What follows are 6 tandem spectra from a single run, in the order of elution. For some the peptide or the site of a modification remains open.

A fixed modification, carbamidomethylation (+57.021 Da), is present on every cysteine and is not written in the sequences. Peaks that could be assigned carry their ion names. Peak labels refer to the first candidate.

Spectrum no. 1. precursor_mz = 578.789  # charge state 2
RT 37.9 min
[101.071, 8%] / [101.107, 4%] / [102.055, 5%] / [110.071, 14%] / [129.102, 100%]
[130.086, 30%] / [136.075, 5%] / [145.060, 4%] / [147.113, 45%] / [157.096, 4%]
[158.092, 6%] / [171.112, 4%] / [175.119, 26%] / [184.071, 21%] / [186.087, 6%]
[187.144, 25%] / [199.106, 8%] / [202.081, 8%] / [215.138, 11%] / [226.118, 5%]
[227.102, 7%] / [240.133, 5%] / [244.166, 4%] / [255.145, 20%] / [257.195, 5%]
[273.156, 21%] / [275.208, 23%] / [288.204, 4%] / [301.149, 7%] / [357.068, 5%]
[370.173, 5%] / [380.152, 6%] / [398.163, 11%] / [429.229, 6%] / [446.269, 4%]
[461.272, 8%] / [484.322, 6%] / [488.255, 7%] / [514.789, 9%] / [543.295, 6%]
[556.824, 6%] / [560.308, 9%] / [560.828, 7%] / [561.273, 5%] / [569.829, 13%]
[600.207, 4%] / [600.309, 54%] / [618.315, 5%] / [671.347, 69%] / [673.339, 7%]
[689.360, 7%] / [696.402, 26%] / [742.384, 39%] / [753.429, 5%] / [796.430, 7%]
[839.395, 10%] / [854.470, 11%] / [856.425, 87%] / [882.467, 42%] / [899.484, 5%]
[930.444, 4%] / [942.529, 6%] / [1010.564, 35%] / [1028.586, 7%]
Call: no reliable match
Observed mass: 1155.563 Da

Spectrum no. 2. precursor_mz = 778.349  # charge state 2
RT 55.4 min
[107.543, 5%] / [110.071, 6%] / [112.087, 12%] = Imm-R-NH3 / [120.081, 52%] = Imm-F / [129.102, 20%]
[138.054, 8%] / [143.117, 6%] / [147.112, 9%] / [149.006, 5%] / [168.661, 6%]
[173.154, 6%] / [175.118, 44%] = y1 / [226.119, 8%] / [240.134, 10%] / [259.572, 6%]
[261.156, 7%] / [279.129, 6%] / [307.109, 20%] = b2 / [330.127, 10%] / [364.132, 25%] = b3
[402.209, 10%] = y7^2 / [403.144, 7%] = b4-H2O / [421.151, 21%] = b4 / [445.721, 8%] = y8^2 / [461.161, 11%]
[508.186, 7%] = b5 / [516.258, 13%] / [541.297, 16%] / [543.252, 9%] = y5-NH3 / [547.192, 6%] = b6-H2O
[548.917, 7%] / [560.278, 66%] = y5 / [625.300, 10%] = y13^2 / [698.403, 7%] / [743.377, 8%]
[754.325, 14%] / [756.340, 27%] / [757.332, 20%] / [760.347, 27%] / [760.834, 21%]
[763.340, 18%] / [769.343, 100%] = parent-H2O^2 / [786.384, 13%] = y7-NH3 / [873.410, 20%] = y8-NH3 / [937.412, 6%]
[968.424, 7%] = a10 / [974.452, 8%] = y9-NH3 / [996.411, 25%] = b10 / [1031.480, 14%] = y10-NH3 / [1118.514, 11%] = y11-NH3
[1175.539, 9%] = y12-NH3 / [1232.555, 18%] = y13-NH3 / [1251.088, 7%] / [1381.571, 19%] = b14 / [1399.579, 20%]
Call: (fo)-MFGGSGTSSRPSSNR 0.90
Molecular formula: C61H98N22O24S; Theoretical neutral mass: 1554.6845 Da; Cleavages seen: 8 of 14; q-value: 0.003; Observed mass: 1554.683 Da

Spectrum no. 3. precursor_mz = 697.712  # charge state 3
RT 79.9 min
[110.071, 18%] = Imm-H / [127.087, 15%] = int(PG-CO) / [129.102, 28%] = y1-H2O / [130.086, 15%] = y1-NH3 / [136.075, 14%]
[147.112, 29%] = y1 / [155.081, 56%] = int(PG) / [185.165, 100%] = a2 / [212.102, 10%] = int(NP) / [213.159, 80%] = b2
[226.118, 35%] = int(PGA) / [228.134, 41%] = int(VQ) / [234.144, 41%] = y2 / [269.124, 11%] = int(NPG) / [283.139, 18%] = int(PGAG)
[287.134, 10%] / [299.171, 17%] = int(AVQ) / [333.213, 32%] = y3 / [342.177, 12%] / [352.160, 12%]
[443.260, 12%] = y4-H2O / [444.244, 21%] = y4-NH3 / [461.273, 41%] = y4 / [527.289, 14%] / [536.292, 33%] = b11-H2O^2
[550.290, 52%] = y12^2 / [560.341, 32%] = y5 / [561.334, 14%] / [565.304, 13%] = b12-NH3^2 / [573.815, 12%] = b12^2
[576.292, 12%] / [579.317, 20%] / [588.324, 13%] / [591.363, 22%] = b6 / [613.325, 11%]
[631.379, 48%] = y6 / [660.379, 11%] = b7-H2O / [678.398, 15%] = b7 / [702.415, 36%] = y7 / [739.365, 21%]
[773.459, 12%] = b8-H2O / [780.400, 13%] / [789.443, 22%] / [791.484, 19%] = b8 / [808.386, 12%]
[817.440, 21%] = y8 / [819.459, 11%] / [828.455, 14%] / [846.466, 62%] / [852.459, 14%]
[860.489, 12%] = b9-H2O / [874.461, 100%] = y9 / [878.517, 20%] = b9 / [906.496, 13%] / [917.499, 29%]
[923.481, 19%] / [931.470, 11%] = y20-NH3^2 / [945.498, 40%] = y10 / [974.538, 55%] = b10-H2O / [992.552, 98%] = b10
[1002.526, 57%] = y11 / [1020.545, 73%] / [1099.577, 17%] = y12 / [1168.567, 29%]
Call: VLLGAHSLSNPGAGS(fo)AAVQVSK 0.80
Observed mass: 2090.114 Da

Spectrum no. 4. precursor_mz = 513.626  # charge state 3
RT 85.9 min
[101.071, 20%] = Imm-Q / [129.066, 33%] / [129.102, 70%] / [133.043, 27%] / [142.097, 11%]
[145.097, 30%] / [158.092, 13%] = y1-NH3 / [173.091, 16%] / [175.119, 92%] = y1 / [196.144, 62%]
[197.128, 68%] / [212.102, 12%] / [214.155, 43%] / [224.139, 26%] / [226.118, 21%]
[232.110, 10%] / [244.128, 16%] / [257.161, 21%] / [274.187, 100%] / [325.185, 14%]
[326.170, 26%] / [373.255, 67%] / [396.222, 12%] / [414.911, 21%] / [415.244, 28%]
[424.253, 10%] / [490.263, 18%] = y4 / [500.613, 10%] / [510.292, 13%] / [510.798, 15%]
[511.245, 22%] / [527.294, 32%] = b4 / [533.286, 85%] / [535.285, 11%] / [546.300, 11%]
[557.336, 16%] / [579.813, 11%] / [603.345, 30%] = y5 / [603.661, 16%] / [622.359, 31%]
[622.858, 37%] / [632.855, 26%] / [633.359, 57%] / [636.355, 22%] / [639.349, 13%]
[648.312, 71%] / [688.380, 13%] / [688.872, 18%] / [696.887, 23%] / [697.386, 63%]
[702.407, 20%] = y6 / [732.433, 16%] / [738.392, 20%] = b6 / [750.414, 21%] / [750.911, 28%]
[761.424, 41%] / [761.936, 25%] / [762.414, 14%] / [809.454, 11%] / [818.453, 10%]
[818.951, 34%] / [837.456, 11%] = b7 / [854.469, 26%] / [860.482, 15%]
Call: RLEQPNVVIS(fo)LSR 0.20; else RLEQPNVVISLS(fo)R 0.20
The peaks do not settle the modification site.
Observed mass: 1537.856 Da

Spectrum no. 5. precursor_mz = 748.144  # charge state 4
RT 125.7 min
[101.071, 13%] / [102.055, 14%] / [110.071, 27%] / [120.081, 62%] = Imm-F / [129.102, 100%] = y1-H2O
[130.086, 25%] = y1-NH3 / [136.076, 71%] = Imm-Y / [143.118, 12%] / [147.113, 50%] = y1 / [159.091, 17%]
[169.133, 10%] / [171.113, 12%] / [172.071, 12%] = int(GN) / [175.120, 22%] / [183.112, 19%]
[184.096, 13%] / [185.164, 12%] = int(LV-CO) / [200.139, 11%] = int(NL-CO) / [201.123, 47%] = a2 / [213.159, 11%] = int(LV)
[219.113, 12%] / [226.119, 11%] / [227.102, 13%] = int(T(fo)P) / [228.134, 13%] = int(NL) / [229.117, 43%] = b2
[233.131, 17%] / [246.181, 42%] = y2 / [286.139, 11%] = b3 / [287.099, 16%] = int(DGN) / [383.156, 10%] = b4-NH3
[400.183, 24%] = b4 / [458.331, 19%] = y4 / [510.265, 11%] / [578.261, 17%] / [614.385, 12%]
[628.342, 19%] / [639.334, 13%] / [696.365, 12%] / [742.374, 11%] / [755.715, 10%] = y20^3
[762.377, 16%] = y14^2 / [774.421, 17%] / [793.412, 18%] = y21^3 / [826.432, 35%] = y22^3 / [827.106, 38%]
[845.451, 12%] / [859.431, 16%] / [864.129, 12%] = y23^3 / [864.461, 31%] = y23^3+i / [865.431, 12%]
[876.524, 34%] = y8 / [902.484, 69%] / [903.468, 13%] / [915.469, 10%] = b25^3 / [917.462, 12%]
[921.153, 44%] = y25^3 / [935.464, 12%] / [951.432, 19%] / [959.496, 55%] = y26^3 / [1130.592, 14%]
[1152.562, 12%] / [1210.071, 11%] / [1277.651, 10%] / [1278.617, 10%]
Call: IDGNLVIRPYT(fo)PVSSDDDKGFVDLVVK 0.20; else IDGNLVIRPYTPVSSDDDK(fo)GFVDLVVK 0.05
The peaks do not settle the modification site.
Observed mass: 2988.547 Da

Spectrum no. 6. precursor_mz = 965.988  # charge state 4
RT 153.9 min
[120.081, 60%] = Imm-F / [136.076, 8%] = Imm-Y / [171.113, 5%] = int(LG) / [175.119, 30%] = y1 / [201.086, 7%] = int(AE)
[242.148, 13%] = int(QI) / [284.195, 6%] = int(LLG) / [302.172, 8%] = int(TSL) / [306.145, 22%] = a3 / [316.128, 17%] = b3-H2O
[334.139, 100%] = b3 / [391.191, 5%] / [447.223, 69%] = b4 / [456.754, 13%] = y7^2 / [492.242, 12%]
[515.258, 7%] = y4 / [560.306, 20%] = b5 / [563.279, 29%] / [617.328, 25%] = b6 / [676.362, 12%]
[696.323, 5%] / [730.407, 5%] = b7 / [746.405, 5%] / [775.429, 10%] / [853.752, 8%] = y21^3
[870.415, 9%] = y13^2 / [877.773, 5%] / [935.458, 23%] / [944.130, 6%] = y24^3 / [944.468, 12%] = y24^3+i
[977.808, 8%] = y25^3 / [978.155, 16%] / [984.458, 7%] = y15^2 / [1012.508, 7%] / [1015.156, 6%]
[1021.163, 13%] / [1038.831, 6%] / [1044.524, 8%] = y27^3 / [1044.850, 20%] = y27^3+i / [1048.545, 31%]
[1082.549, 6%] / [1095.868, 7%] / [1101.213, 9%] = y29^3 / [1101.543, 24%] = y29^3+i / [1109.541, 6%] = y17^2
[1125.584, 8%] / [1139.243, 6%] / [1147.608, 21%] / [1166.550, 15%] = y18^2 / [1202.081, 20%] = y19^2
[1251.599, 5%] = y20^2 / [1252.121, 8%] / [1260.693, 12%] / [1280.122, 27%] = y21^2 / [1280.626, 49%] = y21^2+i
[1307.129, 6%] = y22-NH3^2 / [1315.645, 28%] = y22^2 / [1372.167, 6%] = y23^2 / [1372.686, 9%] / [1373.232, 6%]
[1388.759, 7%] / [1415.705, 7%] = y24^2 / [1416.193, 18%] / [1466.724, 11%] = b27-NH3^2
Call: (fo)-GTFLLGLAETSLAGVANHLLDCFIYEDQIRPQDR 0.85
Molecular formula: C171H266N46O54S; Theoretical neutral mass: 3859.9203 Da; Cleavages seen: 19 of 33; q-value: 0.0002; Observed mass: 3859.923 Da

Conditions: The sample was prepared from Mus musculus. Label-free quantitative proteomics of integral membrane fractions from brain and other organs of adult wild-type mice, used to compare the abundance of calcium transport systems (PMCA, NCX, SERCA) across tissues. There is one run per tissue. The sample: genotype: wild type; material: spleen; extract: integral membrane fraction (carbonate-extracted); time: adult. For digestion, trypsin was used.